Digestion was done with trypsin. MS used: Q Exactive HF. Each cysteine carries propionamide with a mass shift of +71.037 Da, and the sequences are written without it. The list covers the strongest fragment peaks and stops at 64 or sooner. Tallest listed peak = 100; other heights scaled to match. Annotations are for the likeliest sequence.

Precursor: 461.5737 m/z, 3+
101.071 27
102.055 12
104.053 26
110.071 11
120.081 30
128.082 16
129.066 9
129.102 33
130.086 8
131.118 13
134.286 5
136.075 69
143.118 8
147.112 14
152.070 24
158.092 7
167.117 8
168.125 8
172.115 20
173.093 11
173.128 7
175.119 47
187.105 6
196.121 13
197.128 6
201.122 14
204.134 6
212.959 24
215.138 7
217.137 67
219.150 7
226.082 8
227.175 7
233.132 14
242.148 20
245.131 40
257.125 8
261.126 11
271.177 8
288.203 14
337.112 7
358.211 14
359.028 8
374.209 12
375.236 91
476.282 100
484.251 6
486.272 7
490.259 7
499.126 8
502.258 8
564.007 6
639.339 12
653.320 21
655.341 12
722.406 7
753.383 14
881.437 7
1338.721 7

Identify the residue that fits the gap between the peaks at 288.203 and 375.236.
The step is 87.033; serine (S) has residue mass 87.032 and matches it.

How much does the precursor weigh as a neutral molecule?
Computed: 1381.699 Da. Method: (m/z − 1.00728) × 3.

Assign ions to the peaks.
175.119 -> y1, 288.203 -> y2, 375.236 -> y3, 476.282 -> y4, 639.339 -> y5, 753.383 -> y6, 881.437 -> y7, 261.126 -> b2, 374.209 -> b3, 158.092 -> y1-NH3, 271.177 -> y2-NH3, 358.211 -> y3-NH3, 197.128 -> b2-CH4SO, 484.251 -> b4-H2O, 233.132 -> a2, 173.128 -> int. SL-CO, 201.122 -> int. SL, 227.175 -> int. IL, 242.148 -> int. LQ, 257.125 -> int. QQ, 101.071 -> immonium Q, 104.053 -> immonium M, 136.075 -> immonium Y

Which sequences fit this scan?
M[Oxidation]ILQQNYTSLR
Certainty: 99%

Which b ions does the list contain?
b2 and b3.

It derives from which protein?
Acyl-coenzyme A synthetase ACSM1, mitochondrial (ACSM1, Q9BEA2), residues 323 to 333.

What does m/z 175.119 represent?
The signal at m/z 175.119 corresponds to y1, namely the last residue (R), charge 1+.